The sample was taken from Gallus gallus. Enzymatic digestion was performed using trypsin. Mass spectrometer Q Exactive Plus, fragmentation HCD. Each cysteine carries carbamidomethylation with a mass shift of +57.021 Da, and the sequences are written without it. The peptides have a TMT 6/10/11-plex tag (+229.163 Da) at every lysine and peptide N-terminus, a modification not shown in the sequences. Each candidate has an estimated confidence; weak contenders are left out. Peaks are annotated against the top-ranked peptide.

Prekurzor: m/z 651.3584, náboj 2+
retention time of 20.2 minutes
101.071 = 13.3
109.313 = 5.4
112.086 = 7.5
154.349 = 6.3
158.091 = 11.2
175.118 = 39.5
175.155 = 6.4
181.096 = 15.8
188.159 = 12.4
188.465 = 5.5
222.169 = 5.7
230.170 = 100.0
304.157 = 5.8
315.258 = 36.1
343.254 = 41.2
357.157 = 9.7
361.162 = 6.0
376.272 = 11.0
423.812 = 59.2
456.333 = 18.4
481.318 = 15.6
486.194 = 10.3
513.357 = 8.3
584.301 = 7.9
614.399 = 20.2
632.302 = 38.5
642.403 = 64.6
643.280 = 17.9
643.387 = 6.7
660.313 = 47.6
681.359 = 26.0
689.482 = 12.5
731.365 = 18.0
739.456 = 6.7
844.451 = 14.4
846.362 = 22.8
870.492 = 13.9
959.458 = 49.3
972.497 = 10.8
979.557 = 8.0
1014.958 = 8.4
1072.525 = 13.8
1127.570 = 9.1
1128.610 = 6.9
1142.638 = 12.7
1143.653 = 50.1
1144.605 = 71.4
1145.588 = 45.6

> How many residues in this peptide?
Number of residues: 9.

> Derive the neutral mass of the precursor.
In daltons, 1300.702, from (m/z − 1.00728) × 2.

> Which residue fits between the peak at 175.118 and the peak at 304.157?
The spacing of 129.039 matches glutamate (E), whose residue mass is 129.043.

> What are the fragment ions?
175.118 y1, 304.157 y2, 660.313 y5, 846.362 y7, 959.458 y8, 343.254 b1, 456.333 b2, 513.357 b3, 642.403 b4, 739.456 b5, 870.492 b6, 158.091 y1-17, 643.280 y5-17, 315.258 a1, 357.157 internal-PMQ, 101.071 immonium Q, 112.086 immonium R-17, 230.170 intact tag

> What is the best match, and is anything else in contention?
- ILGEPMQER 99%

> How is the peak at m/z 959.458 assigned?
The signal at m/z 959.458 corresponds to y8, namely the last 8 residues (LGEPMQER), charge 1+.